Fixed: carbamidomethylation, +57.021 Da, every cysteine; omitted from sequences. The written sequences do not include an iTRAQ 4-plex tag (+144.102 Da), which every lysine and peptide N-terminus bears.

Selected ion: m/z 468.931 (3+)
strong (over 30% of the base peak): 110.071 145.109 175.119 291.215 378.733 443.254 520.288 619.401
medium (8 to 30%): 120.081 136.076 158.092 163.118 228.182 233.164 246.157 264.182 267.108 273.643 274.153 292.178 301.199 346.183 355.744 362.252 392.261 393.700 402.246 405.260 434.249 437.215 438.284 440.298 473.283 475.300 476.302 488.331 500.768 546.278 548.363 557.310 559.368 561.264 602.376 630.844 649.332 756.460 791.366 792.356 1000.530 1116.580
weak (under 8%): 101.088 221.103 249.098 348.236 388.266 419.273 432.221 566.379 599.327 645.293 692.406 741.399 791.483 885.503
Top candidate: FIDEHATKR [confident, 99%]
Mods: only the fixed ones | Taxon: Mus musculus | Observed mass: 1403.771 Da | Order taken from the database: T7-K8
Interpreted peaks: [(110.071, "imm(H)"), (120.081, "imm(F)"), (145.109, "intact tag"), (158.092, "y1-NH3"), (175.119, "y1"), (249.098, "internal-EH-H2O"), (264.182, "a1"), (267.108, "internal-EH"), (292.178, "b1"), (301.199, "y4-H2O^2"), (378.733, "y5^2"), (393.700, "b5^2"), (405.260, "b2"), (434.249, "y6-H2O^2"), (443.254, "y6^2"), (500.768, "y7^2"), (520.288, "b3"), (548.363, "y3"), (557.310, "y8^2"), (602.376, "y4-NH3"), (619.401, "y4"), (649.332, "b4"), (756.460, "y5"), (885.503, "y6"), (1000.530, "y7")]

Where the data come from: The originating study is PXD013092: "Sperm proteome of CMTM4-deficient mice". Organism of origin: Mus musculus. Sample details: material: sperm; itraq mix: Cmtm4 knockout and wild type. Protein cleavage by trypsin. For these measurements the instrument was Q Exactive.